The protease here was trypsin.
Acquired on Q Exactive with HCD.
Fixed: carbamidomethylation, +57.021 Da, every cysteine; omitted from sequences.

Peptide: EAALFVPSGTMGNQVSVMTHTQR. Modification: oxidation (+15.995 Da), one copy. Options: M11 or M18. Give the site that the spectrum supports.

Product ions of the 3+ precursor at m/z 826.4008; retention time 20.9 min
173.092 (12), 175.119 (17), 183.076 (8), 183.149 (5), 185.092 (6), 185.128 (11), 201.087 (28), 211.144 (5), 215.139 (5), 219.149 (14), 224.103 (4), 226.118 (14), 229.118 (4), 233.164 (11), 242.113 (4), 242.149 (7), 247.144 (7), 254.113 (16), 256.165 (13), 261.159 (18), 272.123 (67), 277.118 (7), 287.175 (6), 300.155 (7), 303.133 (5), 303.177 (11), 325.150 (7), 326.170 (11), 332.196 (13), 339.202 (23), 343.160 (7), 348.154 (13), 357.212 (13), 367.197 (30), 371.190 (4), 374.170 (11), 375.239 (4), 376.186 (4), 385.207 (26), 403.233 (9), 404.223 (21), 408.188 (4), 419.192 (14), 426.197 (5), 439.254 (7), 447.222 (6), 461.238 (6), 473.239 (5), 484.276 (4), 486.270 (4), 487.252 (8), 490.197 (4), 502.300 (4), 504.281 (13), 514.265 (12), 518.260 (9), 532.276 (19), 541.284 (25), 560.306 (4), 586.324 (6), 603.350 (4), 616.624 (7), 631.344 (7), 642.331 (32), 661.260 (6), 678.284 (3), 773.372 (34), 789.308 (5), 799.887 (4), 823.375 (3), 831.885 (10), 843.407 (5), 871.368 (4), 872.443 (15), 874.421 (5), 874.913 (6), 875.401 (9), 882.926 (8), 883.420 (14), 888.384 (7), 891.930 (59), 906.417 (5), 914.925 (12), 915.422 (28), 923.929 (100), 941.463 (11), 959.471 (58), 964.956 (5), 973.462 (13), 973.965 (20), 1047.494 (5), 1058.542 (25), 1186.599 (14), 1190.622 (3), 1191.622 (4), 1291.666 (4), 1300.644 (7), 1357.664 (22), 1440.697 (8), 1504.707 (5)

A fit to y6 at 773.372, y8 at 959.471 and y9 at 1058.542 is obtained with M11 and not with M18. The peptide is EAALFVPSGTM[+15.9949]GNQVSVMTHTQR; the site is M11.

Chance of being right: 99%
Fragment annotation: 175.119 y1; 303.177 y2; 404.223 y3; 541.284 y4; 642.331 y5; 773.372 y6; 959.471 y8; 1058.542 y9; 1186.599 y10; 1300.644 y11; 1357.664 y12; 1504.707 y13; 831.885 y15^2+; 875.401 y16^2+; 923.929 y17^2+; 973.462 y18^2+; 201.087 b2; 272.123 b3; 385.207 b4; 532.276 b5; 631.344 b6; 872.443 b9; 941.463 y8-H2O; 1440.697 y13-CH4SO; 799.887 y15-CH4SO^2+; 823.375 y15-NH3^2+; 843.407 y16-CH4SO^2+; 891.930 y17-CH4SO^2+; 914.925 y17-H2O^2+; 915.422 y17-NH3^2+; 964.956 y18-NH3^2+; 183.076 b2-H2O; 254.113 b3-H2O; 367.197 b4-H2O; 514.265 b5-H2O; 173.092 a2; 357.212 a4; 504.281 a5; 603.350 a6; 185.092 int. PS; 185.128 int. AL; 219.149 int. FV-CO; 224.103 int. PSG-H2O; 233.164 int. LF-CO; 242.113 int. PSG; 247.144 int. FV; 256.165 int. AAL; 261.159 int. LF; 332.196 int. ALF; 343.160 int. PSGT; 403.233 int. AALF; 490.197 int. PSGTM[+15.9949]; 973.965 y18^2+ M+1